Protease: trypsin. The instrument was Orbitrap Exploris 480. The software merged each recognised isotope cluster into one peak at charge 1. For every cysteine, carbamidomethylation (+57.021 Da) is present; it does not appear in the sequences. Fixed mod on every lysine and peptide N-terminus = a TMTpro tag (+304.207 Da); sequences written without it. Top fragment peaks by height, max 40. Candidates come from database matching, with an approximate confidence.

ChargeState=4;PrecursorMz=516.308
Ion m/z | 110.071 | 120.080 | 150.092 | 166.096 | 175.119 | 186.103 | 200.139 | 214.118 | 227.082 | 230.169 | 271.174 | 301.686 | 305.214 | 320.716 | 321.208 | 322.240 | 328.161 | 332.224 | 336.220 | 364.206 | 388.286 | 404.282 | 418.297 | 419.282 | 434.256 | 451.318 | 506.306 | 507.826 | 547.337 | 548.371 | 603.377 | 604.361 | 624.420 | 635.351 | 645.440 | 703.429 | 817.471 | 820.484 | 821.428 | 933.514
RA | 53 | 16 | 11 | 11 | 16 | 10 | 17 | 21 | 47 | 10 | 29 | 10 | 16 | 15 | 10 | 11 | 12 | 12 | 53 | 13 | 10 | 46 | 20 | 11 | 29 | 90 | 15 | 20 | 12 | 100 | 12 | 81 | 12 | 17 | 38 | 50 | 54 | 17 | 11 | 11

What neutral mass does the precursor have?
Evaluating 4 × (m/z − 1.00728) gives 2061.203 Da.

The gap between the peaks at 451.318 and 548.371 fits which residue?
The difference is 97.053, which corresponds to proline (P), residue mass 97.053.

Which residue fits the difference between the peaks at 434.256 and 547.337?
Here the gap is 113.081, a match for leucine or isoleucine (L/I) with its residue mass of 113.084.

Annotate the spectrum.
{"451.318": "y1 +K", "548.371": "y2 +P", "820.484": "y6", "434.256": "b1 +E", "547.337": "b2 +L", "604.361": "b3 +G", "703.429": "b4 +V", "817.471": "b5 +N", "214.118": "internal VN", "328.161": "internal NVN", "305.214": "cleaved tag"}

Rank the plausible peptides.
#1 ELGVNVNLVGGTGPK [very strong, 99%]

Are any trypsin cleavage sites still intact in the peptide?
Missed cleavages: none.

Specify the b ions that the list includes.
b1, b2, b3, b4 and b5.

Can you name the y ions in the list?
y1, y2 and y6.

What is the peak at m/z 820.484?
m/z 820.484 is labelled y6, which refers to the last 6 residues (GGTGPK), charge 1+.